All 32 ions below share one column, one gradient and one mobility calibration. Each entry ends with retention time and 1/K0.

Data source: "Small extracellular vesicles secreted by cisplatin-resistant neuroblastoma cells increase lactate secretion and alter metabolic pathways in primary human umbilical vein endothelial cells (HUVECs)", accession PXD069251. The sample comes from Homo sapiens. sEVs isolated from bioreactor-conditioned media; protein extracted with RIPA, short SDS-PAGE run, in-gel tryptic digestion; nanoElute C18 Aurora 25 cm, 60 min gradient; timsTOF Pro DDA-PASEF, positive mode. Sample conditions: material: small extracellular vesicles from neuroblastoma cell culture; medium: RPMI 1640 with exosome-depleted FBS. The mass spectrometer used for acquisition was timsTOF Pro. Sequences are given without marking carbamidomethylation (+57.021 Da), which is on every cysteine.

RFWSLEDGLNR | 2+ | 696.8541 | 32.0 min | 0.959
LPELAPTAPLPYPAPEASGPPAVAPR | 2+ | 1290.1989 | 44.8 min | 1.288
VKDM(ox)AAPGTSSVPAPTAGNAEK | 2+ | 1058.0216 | 15.1 min | 1.134
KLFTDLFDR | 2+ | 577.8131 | 36.0 min | 0.895
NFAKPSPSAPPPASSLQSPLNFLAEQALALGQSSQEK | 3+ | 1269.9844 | 57.0 min | 1.166
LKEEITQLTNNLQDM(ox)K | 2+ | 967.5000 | 28.6 min | 1.133
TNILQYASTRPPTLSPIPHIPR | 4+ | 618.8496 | 39.6 min | 0.898
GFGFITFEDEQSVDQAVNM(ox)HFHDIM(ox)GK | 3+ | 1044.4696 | 46.1 min | 1.070
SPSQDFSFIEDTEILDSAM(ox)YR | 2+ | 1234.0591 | 50.3 min | 1.249
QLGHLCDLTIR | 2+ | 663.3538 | 27.0 min | 0.949
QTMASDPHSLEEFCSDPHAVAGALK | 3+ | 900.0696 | 33.6 min | 1.079
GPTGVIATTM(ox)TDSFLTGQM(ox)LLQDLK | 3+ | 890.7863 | 53.8 min | 1.088
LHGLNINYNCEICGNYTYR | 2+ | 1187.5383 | 32.3 min | 1.208
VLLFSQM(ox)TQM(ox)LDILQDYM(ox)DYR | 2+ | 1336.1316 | 52.0 min | 1.296
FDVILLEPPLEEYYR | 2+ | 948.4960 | 55.6 min | 1.115
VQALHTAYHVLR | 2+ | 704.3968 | 17.3 min | 1.031
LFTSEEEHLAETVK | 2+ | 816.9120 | 28.7 min | 1.120
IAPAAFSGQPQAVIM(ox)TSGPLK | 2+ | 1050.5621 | 37.1 min | 1.206
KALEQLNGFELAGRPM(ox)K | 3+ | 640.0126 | 25.3 min | 0.897
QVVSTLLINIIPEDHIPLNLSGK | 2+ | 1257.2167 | 54.7 min | 1.395
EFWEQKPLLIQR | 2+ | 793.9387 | 34.3 min | 1.044
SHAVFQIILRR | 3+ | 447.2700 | 26.2 min | 0.754
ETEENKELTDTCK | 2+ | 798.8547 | 10.2 min | 1.019
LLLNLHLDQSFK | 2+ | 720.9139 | 40.4 min | 1.044
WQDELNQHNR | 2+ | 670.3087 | 12.8 min | 0.929
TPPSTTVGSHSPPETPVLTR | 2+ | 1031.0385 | 21.7 min | 1.219
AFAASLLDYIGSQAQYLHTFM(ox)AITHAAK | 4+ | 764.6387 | 57.0 min | 0.983
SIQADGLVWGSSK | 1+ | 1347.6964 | 31.5 min | 1.236
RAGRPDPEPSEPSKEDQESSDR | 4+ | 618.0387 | 9.4 min | 0.910
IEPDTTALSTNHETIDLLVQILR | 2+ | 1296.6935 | 56.0 min | 1.321
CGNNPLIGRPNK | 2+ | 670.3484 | 12.1 min | 0.940
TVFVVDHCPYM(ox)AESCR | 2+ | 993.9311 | 23.6 min | 1.143